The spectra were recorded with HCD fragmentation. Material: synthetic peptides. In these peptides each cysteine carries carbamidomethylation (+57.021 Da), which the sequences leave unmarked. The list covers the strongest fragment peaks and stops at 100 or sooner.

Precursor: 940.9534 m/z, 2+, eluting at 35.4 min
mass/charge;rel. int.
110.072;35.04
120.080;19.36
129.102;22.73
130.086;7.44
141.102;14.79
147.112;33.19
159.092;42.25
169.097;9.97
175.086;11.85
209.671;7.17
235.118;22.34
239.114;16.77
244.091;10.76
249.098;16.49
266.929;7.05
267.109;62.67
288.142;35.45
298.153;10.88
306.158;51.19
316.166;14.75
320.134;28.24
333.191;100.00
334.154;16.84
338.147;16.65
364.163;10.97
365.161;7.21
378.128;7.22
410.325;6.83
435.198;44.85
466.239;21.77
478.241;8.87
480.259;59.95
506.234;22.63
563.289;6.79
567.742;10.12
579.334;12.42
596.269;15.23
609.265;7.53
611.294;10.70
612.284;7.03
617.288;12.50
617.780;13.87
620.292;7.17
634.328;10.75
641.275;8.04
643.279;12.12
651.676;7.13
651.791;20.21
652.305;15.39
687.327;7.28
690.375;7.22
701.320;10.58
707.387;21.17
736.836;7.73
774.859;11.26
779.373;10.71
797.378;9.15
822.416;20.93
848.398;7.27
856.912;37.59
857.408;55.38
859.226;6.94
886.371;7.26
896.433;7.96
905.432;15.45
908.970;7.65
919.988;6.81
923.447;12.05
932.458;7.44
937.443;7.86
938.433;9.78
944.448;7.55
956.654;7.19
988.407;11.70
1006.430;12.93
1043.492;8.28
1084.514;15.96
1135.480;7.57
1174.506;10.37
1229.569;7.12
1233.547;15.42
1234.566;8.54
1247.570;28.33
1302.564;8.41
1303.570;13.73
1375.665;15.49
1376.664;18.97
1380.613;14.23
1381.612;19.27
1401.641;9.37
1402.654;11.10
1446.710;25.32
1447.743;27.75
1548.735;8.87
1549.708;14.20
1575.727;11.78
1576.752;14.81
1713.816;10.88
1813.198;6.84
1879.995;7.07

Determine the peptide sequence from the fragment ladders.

Neutral mass 1879.892 Da (precursor m/z 940.9534, 2+).

y ladder, read from the C-terminal end, beginning with water plus a proton (19.018):
y1 147.112: +128.094 = K
y2 333.191: +186.079 = W
y3 480.259: +147.068 = F
y4 579.334: +99.075 = V
y5 707.387: +128.053 = Q
y6 822.416: +115.029 = D
y7 937.443: +115.027 = D
y8 1084.514: +147.071 = F
y9 1247.570: +163.056 = Y
y10 1375.665: +128.095 = K
y11 1446.710: +71.045 = A
What remains between the final y ion and the whole peptide (MH+)? 434.19 = a gap of unknown composition

b ladder as read from the N-terminus, with a proton (1.007) as the base:
b2 169.097: +168.090 = tentatively A + P, order unknown
b3 306.158: +137.061 = H
b4 435.198: +129.040 = E
b5 506.234: +71.036 = A
b6 634.328: +128.094 = K
b7 797.378: +163.050 = Y
b8 944.448: +147.070 = F
b10 1174.506: +230.058 = possibly D + D
b11 1302.564: +128.058 = Q
b12 1401.641: +99.077 = V
From the final b ion to the whole peptide (MH+ minus water): 461.25 = a gap of unknown composition

Sequence with mass gaps: <gap 168.090>HEAKYFDDQVFWK.

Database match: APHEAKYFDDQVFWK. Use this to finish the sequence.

The gap of 168.090 is AP, calculated 168.090.
Whole peptide: calculated 1879.889 Da, measured 1879.892.

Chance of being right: 99%
Fragment assignments:
110.07	imm. H
120.08	imm. F
129.10	y1-H2O
130.09	y1-NH3
141.10	a2
147.11	y1
159.09	imm. W
169.10	b2
235.12	PH internal
239.11	HE-CO internal
244.09	DQ internal
249.10	HE-H2O internal
267.11	HE internal
288.14	b3-H2O
306.16	b3
316.17	y2-NH3
320.13	HEA-H2O internal
333.19	y2
334.15	FW internal
338.15	HEA internal
364.16	PHE internal
378.13	FDD internal
435.20	b4
466.24	HEAK internal
478.24	a5
480.26	y3
506.23	b5
563.29	PHEAK internal
579.33	y4
634.33	b6
643.28	b11-NH3++
651.79	b11++
690.38	y5-NH3
701.32	b12++
707.39	y5
774.86	b13++
779.37	b7-H2O
797.38	b7
822.42	y6
848.40	y13-NH3++
856.91	y13++
857.41	y13++ isotope
896.43	y14-H2O++
905.43	y14++
937.44	y7
944.45	b8
1084.51	y8
1174.51	b10
1229.57	y9-H2O
1247.57	y9
1302.56	b11
1375.67	y10
1376.66	y10 isotope
1401.64	b12
1402.65	b12 isotope
1446.71	y11
1548.74	b13
1575.73	y12